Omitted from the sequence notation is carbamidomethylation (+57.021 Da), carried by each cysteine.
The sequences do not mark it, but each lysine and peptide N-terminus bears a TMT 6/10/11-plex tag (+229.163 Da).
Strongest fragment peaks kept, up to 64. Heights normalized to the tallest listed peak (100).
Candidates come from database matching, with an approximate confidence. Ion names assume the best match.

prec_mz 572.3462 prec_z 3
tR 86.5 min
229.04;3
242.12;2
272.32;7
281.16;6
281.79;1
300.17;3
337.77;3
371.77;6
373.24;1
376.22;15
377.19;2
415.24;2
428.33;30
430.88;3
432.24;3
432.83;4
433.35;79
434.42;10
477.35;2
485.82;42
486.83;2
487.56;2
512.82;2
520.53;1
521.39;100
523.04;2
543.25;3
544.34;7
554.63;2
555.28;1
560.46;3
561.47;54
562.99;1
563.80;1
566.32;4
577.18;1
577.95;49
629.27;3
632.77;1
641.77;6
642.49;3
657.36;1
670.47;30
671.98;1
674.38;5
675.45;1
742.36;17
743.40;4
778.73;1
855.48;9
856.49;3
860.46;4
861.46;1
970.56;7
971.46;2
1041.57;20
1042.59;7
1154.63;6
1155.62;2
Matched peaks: 376.22 (y1 +K); 433.35 (y2 +G); 561.47 (y3 +Q); 281.16 (y3++); 674.38 (y4 +L); 337.77 (y4++); 860.46 (y6 +DA); 430.88 (y6++); 629.27 (b4); 742.36 (b5 +L); 855.48 (b6 +I); 428.33 (b6++); 970.56 (b7 +D); 485.82 (b7++); 1041.57 (b8 +A); 521.39 (b8++); 1154.63 (b9 +L); 577.95 (b9++); 641.77 (b10++ +Q); 670.47 (b11++ +G); 566.32 (p-H2O+++); 377.19 (y1 13C); 434.42 (y2 13C); 675.45 (y4 13C); 743.40 (b5 13C); 856.49 (b6 13C); 861.46 (y6 13C); 971.46 (b7 13C); 1042.59 (b8 13C); 1155.62 (b9 13C)
Top candidate: AVDNLIDALQGK
Confidence: firm
Modified residues: only the fixed ones; Calculated monoisotopic mass: 1714.0031 Da; Mass error: +8.0 ppm; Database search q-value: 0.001; Species: Escherichia coli; Cleavage: one end was not made by the enzyme

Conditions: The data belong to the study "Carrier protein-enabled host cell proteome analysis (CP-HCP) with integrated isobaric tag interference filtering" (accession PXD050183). Material from Escherichia coli was analysed. Sample details: strain: DH5-alpha; material: cell lysate digest; medium: LB broth. The sample was digested using trypsin. Instrument and fragmentation method: Orbitrap Fusion, CID. Low-resolution MS/MS; allow 0.5 m/z on fragment masses.